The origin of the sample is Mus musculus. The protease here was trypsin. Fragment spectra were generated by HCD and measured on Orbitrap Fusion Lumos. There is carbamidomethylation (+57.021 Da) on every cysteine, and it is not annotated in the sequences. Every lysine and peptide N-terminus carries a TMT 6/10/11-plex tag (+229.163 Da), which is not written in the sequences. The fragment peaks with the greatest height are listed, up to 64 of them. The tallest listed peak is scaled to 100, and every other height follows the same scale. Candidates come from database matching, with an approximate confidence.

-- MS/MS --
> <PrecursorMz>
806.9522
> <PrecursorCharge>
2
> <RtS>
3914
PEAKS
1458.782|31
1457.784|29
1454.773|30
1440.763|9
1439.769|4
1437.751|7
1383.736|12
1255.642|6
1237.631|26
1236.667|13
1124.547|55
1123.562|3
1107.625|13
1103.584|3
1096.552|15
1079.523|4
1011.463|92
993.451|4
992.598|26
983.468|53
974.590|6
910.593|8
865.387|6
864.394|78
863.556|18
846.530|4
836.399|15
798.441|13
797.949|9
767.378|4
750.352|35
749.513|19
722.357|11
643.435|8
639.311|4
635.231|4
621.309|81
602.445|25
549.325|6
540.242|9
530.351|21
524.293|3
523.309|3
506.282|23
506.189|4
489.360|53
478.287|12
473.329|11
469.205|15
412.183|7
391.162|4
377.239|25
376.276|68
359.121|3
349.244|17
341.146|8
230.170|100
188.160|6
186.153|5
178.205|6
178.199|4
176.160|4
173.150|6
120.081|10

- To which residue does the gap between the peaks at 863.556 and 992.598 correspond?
  The step is 129.042; glutamate (E) has residue mass 129.043 and matches it.

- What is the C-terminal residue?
  K = lysine.

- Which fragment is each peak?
  376.276 -> y(1)+ +K, 489.360 -> y(2)+ +L, 602.445 -> y(3)+ +I, 749.513 -> y(4)+ +F, 863.556 -> y(5)+ +N, 992.598 -> y(6)+ +E, 1107.625 -> y(7)+ +D, 1236.667 -> y(8)+ +E, 377.239 -> b(1)+ +F, 506.282 -> b(2)+ +E, 621.309 -> b(3)+ +D, 750.352 -> b(4)+ +E, 864.394 -> b(5)+ +N, 1011.463 -> b(6)+ +F, 1124.547 -> b(7)+ +I, 1237.631 -> b(8)+ +L, 846.530 -> y(5)-NH3+, 974.590 -> y(6)-H2O+, 993.451 -> b(6)-H2O+, 349.244 -> a(1)+, 478.287 -> a(2)+, 722.357 -> a(4)+, 836.399 -> a(5)+, 983.468 -> a(6)+, 1096.552 -> a(7)+, 797.949 -> p-H2O++, 798.441 -> p-NH3++, 359.121 -> internal DEN, 391.162 -> internal ENF, 506.189 -> internal DENF, 120.081 -> imm(F), 230.170 -> intact tag

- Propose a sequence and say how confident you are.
  FEDENFILK
Conf.: almost certain

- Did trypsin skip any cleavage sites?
  No, none.

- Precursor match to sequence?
  m/z (calc) = 806.9530; error = -1.0 ppm.